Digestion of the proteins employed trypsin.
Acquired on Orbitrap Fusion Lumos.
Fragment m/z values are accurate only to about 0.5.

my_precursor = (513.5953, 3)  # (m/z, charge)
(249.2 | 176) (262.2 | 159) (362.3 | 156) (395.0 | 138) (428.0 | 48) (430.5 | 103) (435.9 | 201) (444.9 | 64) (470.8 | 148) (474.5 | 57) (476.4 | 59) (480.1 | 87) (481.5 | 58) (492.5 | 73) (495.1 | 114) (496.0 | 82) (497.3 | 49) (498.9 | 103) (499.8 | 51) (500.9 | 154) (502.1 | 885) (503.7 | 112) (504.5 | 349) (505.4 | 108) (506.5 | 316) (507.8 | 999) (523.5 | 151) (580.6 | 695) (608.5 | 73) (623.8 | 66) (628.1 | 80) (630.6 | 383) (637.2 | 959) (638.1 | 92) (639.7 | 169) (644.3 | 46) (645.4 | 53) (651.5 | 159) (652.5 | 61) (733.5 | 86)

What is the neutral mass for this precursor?
1537.764 Da, calculated as (m/z − 1.00728) × 3.

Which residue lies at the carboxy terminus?
Arginine, written R.

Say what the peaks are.
249.2: b2-H2O+, 262.2: y2+, 362.3: b3-H2O+, 395.0: y6++, 430.5: y7++, 435.9: b8-H2O++, 444.9: b8++, 470.8: y12+++ or y8-H2O++, 476.4: b4-H2O+, 480.1: y8++, 504.5: y4+, 505.4: y4+ M+1, 507.8: precursor-H2O+++, 523.5: y9++, 580.6: y10++, 628.1: y11-H2O++, 630.6: b11-H2O++, 637.2: y11++, 639.7: b11++, 651.5: y5+, 652.5: y5+ M+1, 733.5: b7-H2O+

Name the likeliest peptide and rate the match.
EHLNSVAHFLESR - almost certain

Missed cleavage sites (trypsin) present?
No.

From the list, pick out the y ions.
y2, y4, y5, y6, y7, y8, y9, y10 and y11.